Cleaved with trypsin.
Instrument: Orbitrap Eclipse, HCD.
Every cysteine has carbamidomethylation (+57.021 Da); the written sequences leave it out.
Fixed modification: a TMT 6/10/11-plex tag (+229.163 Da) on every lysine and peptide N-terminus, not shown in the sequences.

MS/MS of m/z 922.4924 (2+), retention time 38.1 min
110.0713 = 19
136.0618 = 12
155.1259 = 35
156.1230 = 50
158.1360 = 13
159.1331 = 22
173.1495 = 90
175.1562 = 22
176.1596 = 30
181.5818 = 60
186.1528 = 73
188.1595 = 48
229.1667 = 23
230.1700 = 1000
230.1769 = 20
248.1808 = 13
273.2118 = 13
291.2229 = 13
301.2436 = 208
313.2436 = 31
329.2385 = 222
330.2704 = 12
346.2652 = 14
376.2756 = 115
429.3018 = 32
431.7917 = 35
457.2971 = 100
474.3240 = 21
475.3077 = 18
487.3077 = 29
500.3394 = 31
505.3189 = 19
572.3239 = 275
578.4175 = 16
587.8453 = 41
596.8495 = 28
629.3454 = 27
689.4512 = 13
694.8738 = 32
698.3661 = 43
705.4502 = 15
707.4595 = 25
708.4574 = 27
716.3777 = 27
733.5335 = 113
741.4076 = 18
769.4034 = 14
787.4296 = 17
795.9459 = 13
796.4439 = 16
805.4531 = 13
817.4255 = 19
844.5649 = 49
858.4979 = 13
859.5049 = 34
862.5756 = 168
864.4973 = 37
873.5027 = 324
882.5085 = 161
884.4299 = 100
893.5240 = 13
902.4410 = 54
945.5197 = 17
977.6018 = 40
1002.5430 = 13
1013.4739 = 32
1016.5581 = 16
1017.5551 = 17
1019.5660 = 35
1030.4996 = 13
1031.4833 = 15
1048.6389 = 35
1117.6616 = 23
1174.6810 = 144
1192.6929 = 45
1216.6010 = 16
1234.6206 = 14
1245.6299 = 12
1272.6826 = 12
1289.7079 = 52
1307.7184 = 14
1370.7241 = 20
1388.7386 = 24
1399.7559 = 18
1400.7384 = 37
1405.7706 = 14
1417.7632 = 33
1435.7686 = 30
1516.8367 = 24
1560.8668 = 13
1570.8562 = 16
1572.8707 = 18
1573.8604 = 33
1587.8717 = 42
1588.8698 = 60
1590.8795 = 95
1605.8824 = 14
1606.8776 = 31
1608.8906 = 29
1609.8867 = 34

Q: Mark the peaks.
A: 376.2756 is y1 +K, 733.5335 is y2 +K, 862.5756 is y3 +E, 977.6018 is y4 +D, 1048.6389 is y5 +A, 329.2385 is b1 +V, 457.2971 is b2 +Q, 572.3239 is b3 +D, 629.3454 is b4 +G, 844.5649 is y3-H2O, 1117.6616 is y6-H3PO4, 1174.6810 is y7-H3PO4, 587.8453 is y7-H3PO4++, 1289.7079 is y8-H3PO4, 1417.7632 is y9-H3PO4, 698.3661 is b5-H3PO4, 769.4034 is b6-H3PO4, 884.4299 is b7-H3PO4, 1013.4739 is b8-H3PO4, 1370.7241 is b9-H3PO4, 301.2436 is a1, 429.3018 is a2, 873.5027 is precursor-H3PO4++, 487.3077 is internal-EK, 230.1700 is tag ion

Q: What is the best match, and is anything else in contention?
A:
* VQDGS[Phospho]ADEKK | very high

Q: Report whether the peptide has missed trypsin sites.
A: The peptide has 1, after K9.

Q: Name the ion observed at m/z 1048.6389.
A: The identity of the m/z 1048.6389 peak is y5: the last 5 residues (ADEKK), charge 1+.